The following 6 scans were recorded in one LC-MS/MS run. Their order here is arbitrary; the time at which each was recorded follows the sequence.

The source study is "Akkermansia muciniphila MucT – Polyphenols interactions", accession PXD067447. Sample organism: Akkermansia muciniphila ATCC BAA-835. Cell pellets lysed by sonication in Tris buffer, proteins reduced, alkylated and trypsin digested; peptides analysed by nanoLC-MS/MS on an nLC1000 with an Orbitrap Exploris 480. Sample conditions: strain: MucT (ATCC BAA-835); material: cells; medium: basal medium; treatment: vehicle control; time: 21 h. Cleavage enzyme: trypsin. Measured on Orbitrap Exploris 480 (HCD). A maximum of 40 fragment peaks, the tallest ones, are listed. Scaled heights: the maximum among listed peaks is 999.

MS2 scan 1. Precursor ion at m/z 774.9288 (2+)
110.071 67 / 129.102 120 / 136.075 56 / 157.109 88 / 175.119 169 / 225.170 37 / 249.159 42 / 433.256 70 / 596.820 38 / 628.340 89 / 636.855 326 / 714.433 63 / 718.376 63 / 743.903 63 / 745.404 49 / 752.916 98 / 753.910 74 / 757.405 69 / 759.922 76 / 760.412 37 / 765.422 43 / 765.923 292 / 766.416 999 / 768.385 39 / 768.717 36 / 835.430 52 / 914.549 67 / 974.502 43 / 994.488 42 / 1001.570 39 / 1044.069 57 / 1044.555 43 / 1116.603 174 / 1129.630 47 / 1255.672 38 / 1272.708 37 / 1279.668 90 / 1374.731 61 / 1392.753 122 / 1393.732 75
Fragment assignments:
y1 +R: 175.12
y8: 835.43
y11 +PAI: 1116.60
y12 +Y: 1279.67
y13 +I: 1392.75
b3 +RIY: 433.26
b6 +PAI: 714.43
b8 +SL: 914.55
b9 +S: 1001.57
b10 +Q: 1129.63
b13 +SGT: 1374.73
y1-H2O: 157.11
b12-H2O: 1255.67
b12-H2O++: 628.34
prec-H2O++: 765.92
prec-NH3++: 766.42
Imm-Y: 136.08
Top hit: RIYPAISLSQSGTR, probability 0.99
tR = 22.8 min

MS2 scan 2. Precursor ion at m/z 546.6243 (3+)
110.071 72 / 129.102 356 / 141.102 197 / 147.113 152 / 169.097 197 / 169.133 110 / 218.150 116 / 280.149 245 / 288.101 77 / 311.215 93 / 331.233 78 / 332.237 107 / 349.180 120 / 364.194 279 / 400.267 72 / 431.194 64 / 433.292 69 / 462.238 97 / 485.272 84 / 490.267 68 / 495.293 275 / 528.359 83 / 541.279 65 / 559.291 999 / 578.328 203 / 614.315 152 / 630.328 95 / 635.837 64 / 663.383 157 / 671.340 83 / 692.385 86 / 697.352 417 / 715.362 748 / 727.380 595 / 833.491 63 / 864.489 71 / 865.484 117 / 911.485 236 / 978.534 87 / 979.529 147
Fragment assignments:
y1 +K: 147.11
y4 +PAM[Oxidation]: 462.24
y5 +P: 559.29
y5++: 280.15
y6 +A: 630.33
y7 +P: 727.38
y7++: 364.19
b5: 485.27
b6 +E: 614.32
b7 +T: 715.36
b9 +PV: 911.49
y1-H2O: 129.10
y5-CH4SO: 495.29
y7-CH4SO: 663.38
b7-H2O: 697.35
b7-H2O++: 349.18
internal-PA-CO: 141.10
internal-PA: 169.10
Top hit: KADGLETPVPAPPAM[Oxidation]K, probability 0.99
tR = 17.4 min

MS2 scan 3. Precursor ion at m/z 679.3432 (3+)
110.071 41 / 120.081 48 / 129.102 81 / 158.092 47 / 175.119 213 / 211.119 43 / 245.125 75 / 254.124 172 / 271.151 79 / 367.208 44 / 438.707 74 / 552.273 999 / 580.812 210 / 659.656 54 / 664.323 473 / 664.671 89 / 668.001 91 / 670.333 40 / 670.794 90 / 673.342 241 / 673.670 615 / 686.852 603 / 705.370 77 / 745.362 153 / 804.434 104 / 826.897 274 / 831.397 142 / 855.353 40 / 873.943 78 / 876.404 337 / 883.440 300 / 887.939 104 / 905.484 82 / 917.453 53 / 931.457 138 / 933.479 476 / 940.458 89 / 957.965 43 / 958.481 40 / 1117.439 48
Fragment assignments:
y1 +R: 175.12
y5: 664.32
y7 +PD: 876.40
y7++: 438.71
y9++ +AR: 552.27
y13++: 745.36
y14++ +Y: 826.90
y15++ +I: 883.44
b2 +NR: 271.15
b6: 705.37
b7 +V: 804.43
b8 +E: 933.48
b10++ +AR: 580.81
b12++ +PD: 686.85
b14++ +WC: 831.40
b15++ +I: 887.94
b16++ +S: 931.46
y1-NH3: 158.09
y2-NH3: 245.13
b2-NH3: 254.12
b3-NH3: 367.21
a8: 905.48
prec-H2O+++: 673.34
prec-NH3+++: 673.67
Top hit: NRIYGTVEARPDWCISR, probability 0.99
tR = 25.4 min

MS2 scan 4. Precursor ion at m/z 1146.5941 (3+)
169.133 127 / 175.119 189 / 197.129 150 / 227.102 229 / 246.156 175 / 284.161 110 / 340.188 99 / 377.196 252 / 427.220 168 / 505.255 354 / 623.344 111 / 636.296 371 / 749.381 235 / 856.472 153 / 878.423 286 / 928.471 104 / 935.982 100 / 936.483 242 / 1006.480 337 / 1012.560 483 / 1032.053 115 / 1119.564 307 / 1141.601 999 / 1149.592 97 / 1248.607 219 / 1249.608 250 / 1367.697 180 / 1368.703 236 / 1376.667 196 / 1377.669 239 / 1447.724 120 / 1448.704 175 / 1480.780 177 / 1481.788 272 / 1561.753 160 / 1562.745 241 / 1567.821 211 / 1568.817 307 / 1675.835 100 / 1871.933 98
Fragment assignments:
y1 +R: 175.12
y2 +A: 246.16
y3 +M: 377.20
y4 +Q: 505.26
y5 +M: 636.30
y6 +L: 749.38
y7 +E: 878.42
y8 +Q: 1006.48
y9 +L: 1119.56
y10 +E: 1248.61
y11 +Q: 1376.67
y13 +NA: 1561.75
y16++ +PVL: 935.98
b7: 856.47
b9 +GV: 1012.56
b10 +E: 1141.60
b12 +PE: 1367.70
b13 +I: 1480.78
b14 +S: 1567.82
internal-PV-CO: 169.13
internal-PV: 197.13
internal-EP: 227.10
internal-SPV: 284.16
internal-PEI: 340.19
internal-PEIS: 427.22
internal-PEISPV: 623.34
y10 isotope: 1249.61
b12 isotope: 1368.70
y11 isotope: 1377.67
b13 isotope: 1481.79
y13 isotope: 1562.75
b14 isotope: 1568.82
Top hit: IVLNREMGVEPEISPVLNAQELQELMQMAR, probability 0.99
tR = 50.7 min

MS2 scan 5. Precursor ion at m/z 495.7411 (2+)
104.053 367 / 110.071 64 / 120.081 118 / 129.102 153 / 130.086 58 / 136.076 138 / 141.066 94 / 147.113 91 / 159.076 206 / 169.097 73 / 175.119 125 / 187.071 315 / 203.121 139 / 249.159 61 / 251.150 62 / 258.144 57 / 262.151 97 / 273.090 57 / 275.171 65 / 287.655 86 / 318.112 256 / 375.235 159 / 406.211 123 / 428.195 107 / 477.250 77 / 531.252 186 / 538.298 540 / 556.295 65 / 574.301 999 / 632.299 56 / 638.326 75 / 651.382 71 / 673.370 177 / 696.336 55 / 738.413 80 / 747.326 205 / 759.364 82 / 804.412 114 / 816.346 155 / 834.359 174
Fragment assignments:
y1 +K: 147.11
y2 +Q: 275.17
y3 +M: 406.21
y4 +A: 477.25
y5 +P: 574.30
y5++: 287.66
y6 +V: 673.37
y7 +M: 804.41
b2 +GE: 187.07
b3 +M: 318.11
y1-H2O: 129.10
y1-NH3: 130.09
y2-NH3: 258.14
a2: 159.08
internal-PA: 169.10
internal-PAMQ: 428.20
Imm-M: 104.05
Top hit: GEMVPAMQK, probability 0.99
Likely interfering peptide: RTGTDTDSIYISR, 3+, precursor 495.58. Ions: y1 175.12, y2 262.15, y3 375.24, b5 531.25, y4 538.30, b6 632.30, y5 651.38, y6 738.41, b7 747.33, b8 834.36
tR = 16.2 min

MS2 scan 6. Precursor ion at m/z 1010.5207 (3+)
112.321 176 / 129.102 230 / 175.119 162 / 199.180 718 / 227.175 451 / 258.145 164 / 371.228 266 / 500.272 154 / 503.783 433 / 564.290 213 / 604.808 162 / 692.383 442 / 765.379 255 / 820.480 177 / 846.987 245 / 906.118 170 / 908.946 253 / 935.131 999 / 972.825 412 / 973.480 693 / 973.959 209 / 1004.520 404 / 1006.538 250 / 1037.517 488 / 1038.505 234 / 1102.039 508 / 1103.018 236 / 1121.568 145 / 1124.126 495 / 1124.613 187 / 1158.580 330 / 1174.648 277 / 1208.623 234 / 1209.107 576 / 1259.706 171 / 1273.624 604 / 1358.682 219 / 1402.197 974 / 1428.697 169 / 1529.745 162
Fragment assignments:
y1 +R: 175.12
y4 +QNF: 564.29
y5 +K: 692.38
y6 +K: 820.48
y7 +W: 1006.54
y7++: 503.78
y8 +D: 1121.57
y9 +S: 1208.62
y9++: 604.81
y11 +GY: 1428.70
y12 +T: 1529.75
y12++: 765.38
y15++ +GMV: 908.95
y16++ +E: 973.48
y17++ +K: 1037.52
y18++ +E: 1102.04
y19++ +L: 1158.58
y20++ +T: 1209.11
y21++ +E: 1273.62
y23++ +GL: 1358.68
y23+++: 906.12
y24++ +S: 1402.20
y24+++: 935.13
y25+++ +L: 972.83
b2 +IL: 227.18
b4 +SG: 371.23
a2: 199.18
prec-H2O+++: 1004.52
internal-EK: 258.15
internal-LEKE: 500.27
Top hit: ILSGLETLEKEGMVTGYSDWKKQNFR, probability 0.99
tR = 36.3 min